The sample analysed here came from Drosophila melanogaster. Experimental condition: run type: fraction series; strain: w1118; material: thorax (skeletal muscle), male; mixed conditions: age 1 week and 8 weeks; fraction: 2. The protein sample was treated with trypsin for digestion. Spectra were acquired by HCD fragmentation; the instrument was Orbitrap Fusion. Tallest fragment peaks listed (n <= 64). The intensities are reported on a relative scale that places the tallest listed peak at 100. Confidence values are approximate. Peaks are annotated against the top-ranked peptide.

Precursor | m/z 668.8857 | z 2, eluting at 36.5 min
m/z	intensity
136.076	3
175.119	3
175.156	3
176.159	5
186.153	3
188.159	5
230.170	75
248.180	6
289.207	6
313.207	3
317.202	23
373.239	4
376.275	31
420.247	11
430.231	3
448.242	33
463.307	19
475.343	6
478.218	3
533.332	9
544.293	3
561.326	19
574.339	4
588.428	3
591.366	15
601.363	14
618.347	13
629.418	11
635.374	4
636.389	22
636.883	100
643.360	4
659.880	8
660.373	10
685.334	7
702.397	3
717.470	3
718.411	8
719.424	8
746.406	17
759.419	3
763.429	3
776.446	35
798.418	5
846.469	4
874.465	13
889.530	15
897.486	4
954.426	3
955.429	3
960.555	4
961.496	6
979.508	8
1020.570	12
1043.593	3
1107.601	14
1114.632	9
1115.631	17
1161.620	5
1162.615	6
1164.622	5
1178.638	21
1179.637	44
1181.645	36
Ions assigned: y1+ +K(+229.16) 376.275; y2+ +S 463.307; y3+ +Q 591.366; y4+ +Q 719.424; y5+ +G 776.446; y6+ +L 889.530; y7+ +M 1020.570; b1+ +(+229.16)-S 317.202; b2+ +M 448.242; b3+ +L 561.326; b4+ +G 618.347; b5+ +Q 746.406; b6+ +Q 874.465; b7+ +S 961.496; y3-NH3+ 574.339; y4-NH3+ 702.397; y5-NH3+ 759.419; b2-H2O+ 430.231; a1+ 289.207; a2+ 420.247; a3+ 533.332; a5+ 718.411; a6+ 846.469; parent-H2O++ 659.880; parent-NH3++ 660.373; cleaved tag 230.170
Likeliest peptide: (+229.16)-SMLGQQSK(+229.16)
P(correct): 99%
Modifications: a TMT 6/10/11-plex tag on the N-terminus and a TMT 6/10/11-plex tag on K8
Chemical formula: C51[13C]8H103N13[15N]2O17S
Theoretical neutral mass: 1335.7586 Da
Precursor mass error: -1.3 ppm
Backbone bonds with an ion: 7 of 7
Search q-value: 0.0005
Neutral mass: 1335.757 Da
Order not fixed by the main ion series: none